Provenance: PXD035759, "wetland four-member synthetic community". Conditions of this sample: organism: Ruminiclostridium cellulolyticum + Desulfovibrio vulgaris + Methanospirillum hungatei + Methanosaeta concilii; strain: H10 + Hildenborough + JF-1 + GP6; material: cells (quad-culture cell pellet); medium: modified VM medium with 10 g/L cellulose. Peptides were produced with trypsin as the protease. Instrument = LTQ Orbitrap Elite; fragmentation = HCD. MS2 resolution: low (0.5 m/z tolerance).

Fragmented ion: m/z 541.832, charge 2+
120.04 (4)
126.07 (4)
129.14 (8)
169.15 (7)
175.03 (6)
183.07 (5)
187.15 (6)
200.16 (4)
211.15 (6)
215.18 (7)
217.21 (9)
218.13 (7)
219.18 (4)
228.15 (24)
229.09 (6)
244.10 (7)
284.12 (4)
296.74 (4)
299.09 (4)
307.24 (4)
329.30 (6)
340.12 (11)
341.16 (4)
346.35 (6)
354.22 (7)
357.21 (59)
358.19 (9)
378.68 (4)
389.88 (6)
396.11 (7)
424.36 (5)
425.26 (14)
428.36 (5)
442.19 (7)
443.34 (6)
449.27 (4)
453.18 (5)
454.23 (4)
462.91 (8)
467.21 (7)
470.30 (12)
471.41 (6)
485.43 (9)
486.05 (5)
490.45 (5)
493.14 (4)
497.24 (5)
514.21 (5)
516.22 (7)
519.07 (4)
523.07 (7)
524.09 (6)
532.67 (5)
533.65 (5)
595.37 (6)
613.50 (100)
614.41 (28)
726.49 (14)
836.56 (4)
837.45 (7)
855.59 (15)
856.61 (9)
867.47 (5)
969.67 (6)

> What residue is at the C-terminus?
Lysine (K).

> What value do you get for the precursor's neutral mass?
It comes to 1081.649 Da, via (m/z − 1.00728) × 2.

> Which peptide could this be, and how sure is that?
- LNEIPGIKAK 0.99

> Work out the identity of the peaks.
y6	613.50
b3	357.21
y6 13C	614.41
b2	228.15
y8	855.59
y7	726.49
b4	470.30
b3-NH3	340.12
b3 13C	358.19
y9²⁺	485.43
y8 13C	856.61
y1-H2O	129.14
y2	218.13
y3	346.35
y6-H2O	595.37
y9	969.67
b2-NH3	211.15
b4-NH3	453.18
y6²⁺	307.24